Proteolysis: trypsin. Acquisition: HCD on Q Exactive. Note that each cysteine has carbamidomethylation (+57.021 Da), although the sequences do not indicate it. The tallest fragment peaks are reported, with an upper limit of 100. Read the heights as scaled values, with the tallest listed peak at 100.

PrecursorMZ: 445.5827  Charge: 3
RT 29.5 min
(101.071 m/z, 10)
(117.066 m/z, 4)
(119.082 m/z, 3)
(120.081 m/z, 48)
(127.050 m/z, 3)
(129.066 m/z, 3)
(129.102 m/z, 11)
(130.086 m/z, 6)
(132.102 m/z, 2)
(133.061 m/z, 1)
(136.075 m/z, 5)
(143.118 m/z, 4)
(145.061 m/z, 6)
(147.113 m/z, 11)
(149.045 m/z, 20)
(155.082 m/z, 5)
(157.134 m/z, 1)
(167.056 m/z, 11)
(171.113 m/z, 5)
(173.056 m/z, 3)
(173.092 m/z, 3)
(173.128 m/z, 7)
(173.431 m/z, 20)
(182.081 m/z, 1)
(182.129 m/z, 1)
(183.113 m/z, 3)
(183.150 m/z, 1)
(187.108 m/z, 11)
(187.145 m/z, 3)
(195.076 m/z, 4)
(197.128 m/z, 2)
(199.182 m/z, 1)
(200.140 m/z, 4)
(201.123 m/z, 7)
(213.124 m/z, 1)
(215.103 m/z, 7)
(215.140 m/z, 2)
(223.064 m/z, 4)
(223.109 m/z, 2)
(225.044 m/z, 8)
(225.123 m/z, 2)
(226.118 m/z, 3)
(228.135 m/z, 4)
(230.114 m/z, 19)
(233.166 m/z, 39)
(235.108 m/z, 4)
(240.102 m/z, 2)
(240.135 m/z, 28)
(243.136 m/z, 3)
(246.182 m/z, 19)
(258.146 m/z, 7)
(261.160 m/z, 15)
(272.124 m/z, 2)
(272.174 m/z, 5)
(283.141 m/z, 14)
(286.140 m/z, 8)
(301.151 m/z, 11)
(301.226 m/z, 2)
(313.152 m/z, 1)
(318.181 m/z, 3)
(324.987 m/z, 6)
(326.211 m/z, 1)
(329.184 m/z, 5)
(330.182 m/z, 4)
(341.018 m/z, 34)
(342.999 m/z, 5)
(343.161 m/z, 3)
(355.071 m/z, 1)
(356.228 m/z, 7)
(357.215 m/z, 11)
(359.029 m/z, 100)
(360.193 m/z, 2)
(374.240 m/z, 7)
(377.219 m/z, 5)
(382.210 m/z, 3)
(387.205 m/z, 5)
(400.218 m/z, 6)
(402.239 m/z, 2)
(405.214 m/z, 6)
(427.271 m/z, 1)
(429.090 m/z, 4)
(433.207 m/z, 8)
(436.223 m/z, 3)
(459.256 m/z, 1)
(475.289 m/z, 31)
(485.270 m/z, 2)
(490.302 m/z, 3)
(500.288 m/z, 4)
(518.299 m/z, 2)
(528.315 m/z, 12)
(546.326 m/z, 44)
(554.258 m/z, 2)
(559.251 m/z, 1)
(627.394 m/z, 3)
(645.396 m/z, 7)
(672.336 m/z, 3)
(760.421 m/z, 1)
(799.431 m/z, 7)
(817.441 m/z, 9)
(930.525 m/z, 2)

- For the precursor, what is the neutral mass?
  Neutral mass: 1333.726 Da; formula: (m/z − 1.00728) × 3.

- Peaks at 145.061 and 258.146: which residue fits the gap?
  The spacing of 113.085 matches leucine or isoleucine (L/I), whose residue mass is 113.084.

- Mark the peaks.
  147.113 [y(1)]; 246.182 [y(2)]; 374.240 [y(3)]; 475.289 [y(4)]; 546.326 [y(5)]; 645.396 [y(6)]; 760.421 [y(7)]; 817.441 [y(8)]; 930.525 [y(9)]; 145.061 [b(2)]; 258.146 [b(3)]; 405.214 [b(4)]; 518.299 [b(5)]; 129.102 [y(1)-H2O]; 130.086 [y(1)-NH3]; 356.228 [y(3)-H2O]; 357.215 [y(3)-NH3]; 528.315 [y(5)-H2O]; 799.431 [y(8)-H2O]; 400.218 [y(8)-H2O++]; 127.050 [b(2)-H2O]; 240.135 [b(3)-H2O]; 387.205 [b(4)-H2O]; 500.288 [b(5)-H2O]; 672.336 [b(7)-H2O]; 117.066 [a(2)]; 377.219 [a(4)]; 490.302 [a(5)]; 272.124 [internal-GDV]; 283.141 [internal-ATQ-H2O]; 286.140 [internal-LGD]; 301.151 [internal-ATQ]; 318.181 [internal-FLG]; 329.184 [internal-TQV]; 343.161 [internal-GDVA]; 433.207 [internal-FLGD]; 101.071 [imm(Q)]; 120.081 [imm(F)]

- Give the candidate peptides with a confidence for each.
  GSLFLGDVATQVK
Certainty: 99%

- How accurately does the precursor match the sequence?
  The calculated m/z equals 445.5820; accordingly, the error equals +1.6 ppm.